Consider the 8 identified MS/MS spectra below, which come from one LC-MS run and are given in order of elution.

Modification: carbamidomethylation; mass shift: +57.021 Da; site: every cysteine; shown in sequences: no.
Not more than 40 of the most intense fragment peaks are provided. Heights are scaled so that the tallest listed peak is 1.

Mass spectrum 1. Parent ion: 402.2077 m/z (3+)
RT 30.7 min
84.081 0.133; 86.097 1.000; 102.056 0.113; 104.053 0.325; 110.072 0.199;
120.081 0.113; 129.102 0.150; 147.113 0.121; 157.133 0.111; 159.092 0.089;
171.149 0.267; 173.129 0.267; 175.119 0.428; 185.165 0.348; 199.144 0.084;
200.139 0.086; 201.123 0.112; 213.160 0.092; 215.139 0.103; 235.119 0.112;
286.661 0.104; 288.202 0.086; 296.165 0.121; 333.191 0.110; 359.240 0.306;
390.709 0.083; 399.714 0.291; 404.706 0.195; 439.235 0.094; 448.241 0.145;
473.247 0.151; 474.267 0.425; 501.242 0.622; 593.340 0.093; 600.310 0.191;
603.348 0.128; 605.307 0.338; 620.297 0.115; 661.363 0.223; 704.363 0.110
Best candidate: TRNEVMDALR
Estimated confidence: 0.99
Runners-up: none close
Peak labels: imm. L/I = 86.097 | imm. E = 102.056 | imm. M = 104.053 | y1 = 175.119 | y2 = 288.202 | y3 = 359.240 | a4 = 473.247 | y4 = 474.267 | b4 = 501.242 | b5 = 600.310 | y5 = 605.307

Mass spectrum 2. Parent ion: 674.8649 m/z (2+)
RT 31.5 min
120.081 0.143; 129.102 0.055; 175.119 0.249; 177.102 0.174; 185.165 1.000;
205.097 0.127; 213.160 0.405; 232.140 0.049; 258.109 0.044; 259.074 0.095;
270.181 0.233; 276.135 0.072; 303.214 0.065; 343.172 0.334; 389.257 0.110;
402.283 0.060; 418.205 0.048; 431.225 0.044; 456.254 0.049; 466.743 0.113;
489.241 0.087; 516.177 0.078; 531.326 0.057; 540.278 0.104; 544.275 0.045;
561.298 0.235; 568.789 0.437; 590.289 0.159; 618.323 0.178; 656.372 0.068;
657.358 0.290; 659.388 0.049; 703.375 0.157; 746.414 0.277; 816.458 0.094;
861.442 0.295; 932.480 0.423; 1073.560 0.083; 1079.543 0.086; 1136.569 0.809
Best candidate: LVGFADSQEVKR
Estimated confidence: 0.99
Runners-up: none close
Peak labels: imm. F = 120.081 | y1 = 175.119 | internal GF-CO = 177.102 | a2 = 185.165 | internal GF = 205.097 | b2 = 213.160 | internal QE = 258.109 | b3 = 270.181 | internal GFA = 276.135 | y2 = 303.214 | y3 = 402.283 | y7²⁺ = 431.225 | y8²⁺ = 466.743 | y4 = 531.326 | y9²⁺ = 540.278 | y10²⁺ = 568.789 | y11²⁺ = 618.323 | y5 = 659.388 | y6 = 746.414 | y7 = 861.442 | y8 = 932.480 | y9 = 1079.543 | y10 = 1136.569

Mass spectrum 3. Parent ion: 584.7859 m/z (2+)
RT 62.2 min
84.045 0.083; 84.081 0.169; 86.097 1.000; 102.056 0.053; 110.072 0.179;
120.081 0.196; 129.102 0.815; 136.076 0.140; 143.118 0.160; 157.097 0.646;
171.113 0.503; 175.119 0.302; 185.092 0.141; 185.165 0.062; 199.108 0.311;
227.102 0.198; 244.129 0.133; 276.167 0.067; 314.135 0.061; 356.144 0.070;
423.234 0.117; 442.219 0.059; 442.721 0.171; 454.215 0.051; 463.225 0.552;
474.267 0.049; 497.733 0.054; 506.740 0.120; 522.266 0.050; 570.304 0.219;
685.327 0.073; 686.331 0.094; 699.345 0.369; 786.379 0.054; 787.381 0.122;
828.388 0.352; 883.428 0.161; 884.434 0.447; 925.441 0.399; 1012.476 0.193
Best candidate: GVSPEEFFTR
Estimated confidence: 0.99
Runners-up: none close
Peak labels: imm. E-H2O = 84.045 | imm. E = 102.056 | imm. F = 120.081 | a2 = 129.102 | b2 = 157.097 | y1 = 175.119 | internal SP = 185.092 | internal PE-CO = 199.108 | internal PE = 227.102 | b3 = 244.129 | y2 = 276.167 | internal SPE = 314.135 | internal PEE = 356.144 | y3 = 423.234 | y7-H2O²⁺ = 454.215 | y7²⁺ = 463.225 | y8-H2O²⁺ = 497.733 | y8²⁺ = 506.740 | y4 = 570.304 | y5 = 699.345 | y6 = 828.388 | y7 = 925.441 | y8 = 1012.476
Another precursor seems to contribute: VALPTYAFER (2+, m/z 583.81): b2 = 171.113 | y4 = 522.266 | y5 = 685.327 | y6 = 786.379 | y7 = 883.428

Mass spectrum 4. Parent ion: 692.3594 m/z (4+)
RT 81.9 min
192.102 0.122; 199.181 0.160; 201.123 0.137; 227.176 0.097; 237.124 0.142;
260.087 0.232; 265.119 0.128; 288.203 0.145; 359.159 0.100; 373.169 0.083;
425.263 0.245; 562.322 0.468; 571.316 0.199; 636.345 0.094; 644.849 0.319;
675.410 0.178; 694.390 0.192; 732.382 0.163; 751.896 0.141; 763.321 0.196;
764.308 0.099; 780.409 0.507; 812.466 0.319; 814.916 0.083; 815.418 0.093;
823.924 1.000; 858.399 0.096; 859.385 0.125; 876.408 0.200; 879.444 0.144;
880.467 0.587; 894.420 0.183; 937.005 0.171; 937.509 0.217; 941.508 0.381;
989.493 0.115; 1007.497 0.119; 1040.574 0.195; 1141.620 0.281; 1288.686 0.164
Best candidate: YTTNAETLLLSGDVFTVEHIHHIR
Estimated confidence: 0.99
Runners-up: none close
Peak labels: internal LL-CO = 199.181 | internal LS = 201.123 | internal LL = 227.176 | a2 = 237.124 | internal SGD = 260.087 | b2 = 265.119 | y2 = 288.203 | internal SGDV = 359.159 | internal LSGD = 373.169 | y3 = 425.263 | y4 = 562.322 | y9²⁺ = 571.316 | y10²⁺ = 644.849 | y5 = 675.410 | y11²⁺ = 694.390 | y12²⁺ = 751.896 | b7-H2O = 763.321 | b7-NH3 = 764.308 | y13²⁺ = 780.409 | y6 = 812.466 | y14-H2O²⁺ = 814.916 | y14-NH3²⁺ = 815.418 | y14²⁺ = 823.924 | b8-H2O = 876.408 | y15²⁺ = 880.467 | b8 = 894.420 | y16²⁺ = 937.005 | y16²⁺+i = 937.509 | y7 = 941.508 | b9-H2O = 989.493 | b9 = 1007.497 | y8 = 1040.574 | y9 = 1141.620 | y10 = 1288.686

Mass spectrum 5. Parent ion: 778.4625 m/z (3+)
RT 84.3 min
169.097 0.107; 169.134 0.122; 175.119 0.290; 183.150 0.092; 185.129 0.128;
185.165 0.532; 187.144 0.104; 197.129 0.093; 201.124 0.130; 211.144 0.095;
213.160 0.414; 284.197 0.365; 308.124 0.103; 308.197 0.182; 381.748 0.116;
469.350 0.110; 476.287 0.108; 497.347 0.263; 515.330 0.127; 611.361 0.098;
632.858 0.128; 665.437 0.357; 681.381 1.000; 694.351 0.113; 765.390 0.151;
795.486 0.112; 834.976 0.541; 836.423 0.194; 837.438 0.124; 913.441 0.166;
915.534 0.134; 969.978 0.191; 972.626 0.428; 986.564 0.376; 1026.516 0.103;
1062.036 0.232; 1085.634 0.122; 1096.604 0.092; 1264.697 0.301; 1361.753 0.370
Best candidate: KLAALPAPPLPPASDVALHLSVR
Estimated confidence: 0.90
Runners-up: none close
Peak labels: internal PA = 169.097 | y1 = 175.119 | internal LP-CO = 183.150 | internal LA = 185.129 | internal LS = 201.124 | internal LP = 211.144 | internal PPL = 308.197 | b8²⁺ = 381.748 | a5 = 469.350 | internal PAPPL = 476.287 | b5 = 497.347 | y5 = 611.361 | y12²⁺ = 632.858 | b7 = 665.437 | y13²⁺ = 681.381 | y7 = 795.486 | y16²⁺ = 834.976 | b10 = 972.626 | y10 = 1096.604 | y12 = 1264.697 | y13 = 1361.753
Another precursor seems to contribute: VIAIIDEDDEHVATLADQVIR (3+, m/z 779.08): b2 = 213.160 | b3 = 284.197 | y4 = 515.330 | y9 = 986.564 | y10 = 1085.634

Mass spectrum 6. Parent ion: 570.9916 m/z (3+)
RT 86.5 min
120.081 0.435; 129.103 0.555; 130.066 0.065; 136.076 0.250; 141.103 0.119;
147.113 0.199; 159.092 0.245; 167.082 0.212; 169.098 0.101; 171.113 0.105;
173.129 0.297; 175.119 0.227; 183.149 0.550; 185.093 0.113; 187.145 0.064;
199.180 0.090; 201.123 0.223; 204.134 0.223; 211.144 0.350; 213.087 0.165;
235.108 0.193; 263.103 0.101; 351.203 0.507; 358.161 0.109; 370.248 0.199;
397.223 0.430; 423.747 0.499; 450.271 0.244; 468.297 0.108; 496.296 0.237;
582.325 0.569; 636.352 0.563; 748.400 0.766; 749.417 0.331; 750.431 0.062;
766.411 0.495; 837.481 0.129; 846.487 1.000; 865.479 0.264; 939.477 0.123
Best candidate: KLGAPDPSVPLWVFGK
Estimated confidence: 0.99
Runners-up: none close
Peak labels: imm. F = 120.081 | y1-H2O = 129.103 | b3-H2O²⁺ = 141.103 | y1 = 147.113 | imm. W = 159.092 | internal PS-H2O = 167.082 | internal AP = 169.098 | internal LG = 171.113 | internal PL-CO = 183.149 | internal PS = 185.093 | y2 = 204.134 | internal PL = 211.144 | internal PD = 213.087 | y3 = 351.203 | b4 = 370.248 | internal PLW = 397.223 | y7²⁺ = 423.747 | y4 = 450.271 | b6 = 582.325 | y5 = 636.352 | b8-H2O = 748.400 | b8 = 766.411 | a9 = 837.481 | y7 = 846.487 | b9 = 865.479

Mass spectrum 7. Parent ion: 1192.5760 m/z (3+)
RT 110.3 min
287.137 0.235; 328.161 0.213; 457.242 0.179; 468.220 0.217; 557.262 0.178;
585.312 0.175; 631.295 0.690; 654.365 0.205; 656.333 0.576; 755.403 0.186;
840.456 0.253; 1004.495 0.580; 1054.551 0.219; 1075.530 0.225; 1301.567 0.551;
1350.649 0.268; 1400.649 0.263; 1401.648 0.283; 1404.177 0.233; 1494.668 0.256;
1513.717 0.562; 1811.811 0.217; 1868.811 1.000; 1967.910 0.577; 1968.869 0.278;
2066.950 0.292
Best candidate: AVSAGAQAIALGDADVVVVGGMESMSNAPYISHTMR
Estimated confidence: 0.90
Runners-up: none close
Peak labels: internal SAGA = 287.137 | internal AGAQ = 328.161 | b6 = 457.242 | y5 = 631.295 | b8 = 656.333 | b10 = 840.456 | y8 = 1004.495 | y9 = 1075.530 | y27²⁺ = 1404.177 | y13 = 1494.668 | y16 = 1811.811 | y17 = 1868.811 | y18 = 1967.910 | y19 = 2066.950

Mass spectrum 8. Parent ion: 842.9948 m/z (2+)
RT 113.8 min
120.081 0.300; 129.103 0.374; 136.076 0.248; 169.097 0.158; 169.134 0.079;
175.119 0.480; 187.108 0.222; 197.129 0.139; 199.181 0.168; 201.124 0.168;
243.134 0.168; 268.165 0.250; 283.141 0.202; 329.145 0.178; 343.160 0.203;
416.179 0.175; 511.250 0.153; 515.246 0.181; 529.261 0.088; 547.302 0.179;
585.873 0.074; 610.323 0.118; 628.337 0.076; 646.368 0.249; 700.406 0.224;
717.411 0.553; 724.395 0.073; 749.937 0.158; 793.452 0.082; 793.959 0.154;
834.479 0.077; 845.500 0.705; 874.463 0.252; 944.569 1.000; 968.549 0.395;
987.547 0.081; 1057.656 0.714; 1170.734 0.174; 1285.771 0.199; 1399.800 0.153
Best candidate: VSVNDLIVKAVAMAVR
Estimated confidence: 0.99
Runners-up: none close
Peak labels: b2-H2O = 169.097 | y1 = 175.119 | b2 = 187.108 | b3-H2O = 268.165 | internal VND = 329.145 | internal NDL = 343.160 | internal SVND = 416.179 | b5 = 515.246 | y5 = 547.302 | y11²⁺ = 585.873 | b6-H2O = 610.323 | b6 = 628.337 | y6 = 646.368 | y13²⁺ = 700.406 | y7 = 717.411 | b7-NH3 = 724.395 | y14²⁺ = 749.937 | y15²⁺ = 793.452 | y15²⁺+i = 793.959 | p-NH3²⁺ = 834.479 | y8 = 845.500 | y9 = 944.569 | y10 = 1057.656 | y11 = 1170.734 | y12 = 1285.771 | y13 = 1399.800

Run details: The material is from Myxococcus xanthus DK 1622. Sample conditions: strain: DK1622 derivative. Cleaved with trypsin. Note that the instrument was Q Exactive.